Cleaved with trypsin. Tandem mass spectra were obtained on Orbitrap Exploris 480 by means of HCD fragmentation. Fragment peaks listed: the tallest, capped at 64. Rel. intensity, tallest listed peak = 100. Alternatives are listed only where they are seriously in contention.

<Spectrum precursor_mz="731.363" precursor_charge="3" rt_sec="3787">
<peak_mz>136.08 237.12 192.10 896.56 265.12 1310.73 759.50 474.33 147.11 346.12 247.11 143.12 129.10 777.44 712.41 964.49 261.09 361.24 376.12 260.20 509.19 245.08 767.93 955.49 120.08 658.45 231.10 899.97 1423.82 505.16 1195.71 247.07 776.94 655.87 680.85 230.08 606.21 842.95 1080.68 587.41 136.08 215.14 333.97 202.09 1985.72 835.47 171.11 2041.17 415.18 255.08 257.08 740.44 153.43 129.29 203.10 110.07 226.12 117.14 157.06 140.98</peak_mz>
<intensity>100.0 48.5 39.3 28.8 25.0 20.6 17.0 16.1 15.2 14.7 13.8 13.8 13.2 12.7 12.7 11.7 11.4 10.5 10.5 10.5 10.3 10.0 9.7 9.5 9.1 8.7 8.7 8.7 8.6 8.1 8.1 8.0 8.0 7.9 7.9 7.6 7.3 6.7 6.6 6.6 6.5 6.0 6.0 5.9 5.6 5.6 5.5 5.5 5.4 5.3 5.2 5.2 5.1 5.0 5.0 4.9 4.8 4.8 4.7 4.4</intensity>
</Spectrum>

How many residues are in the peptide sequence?
Peptide length = 19 residues.

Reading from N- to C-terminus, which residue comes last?
Lysine (K)

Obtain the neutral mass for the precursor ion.
A neutral mass of 2191.067 Da follows from (m/z − 1.00728) × 3.

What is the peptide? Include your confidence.
YTEDMELDDAIHTAILTLK
Match probability: 99%

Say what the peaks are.
110.07 is Imm-H, 129.10 is y_1-H2O, 136.08 is Imm-Y, 147.11 is y_1, 203.10 is internal-TE-CO, 215.14 is internal-LT, 231.10 is internal-TE, 237.12 is a_2, 245.08 is internal-ED, 247.07 is internal-DM, 247.11 is b_2-H2O, 260.20 is y_2, 261.09 is internal-ME, 265.12 is b_2, 346.12 is internal-TED, 361.24 is y_3, 376.12 is internal-EDM, 415.18 is internal-LDDA, 474.33 is y_4, 505.16 is internal-EDME, 509.19 is b_4, 587.41 is y_5, 655.87 is y_12 2+, 658.45 is y_6, 712.41 is y_13 2+, 759.50 is y_7, 767.93 is y_14-H2O 2+, 776.94 is y_14 2+, 777.44 is y_14 2+ M+1, 896.56 is y_8, 899.97 is y_16 2+, 955.49 is y_17-H2O 2+, 964.49 is y_17 2+, 1080.68 is y_10, 1195.71 is y_11, 1310.73 is y_12, 1423.82 is y_13

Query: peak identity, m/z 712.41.
The ion at m/z 712.41 is y_13 2+, corresponding to the last 13 residues (LDDAIHTAILTLK), charge 2+.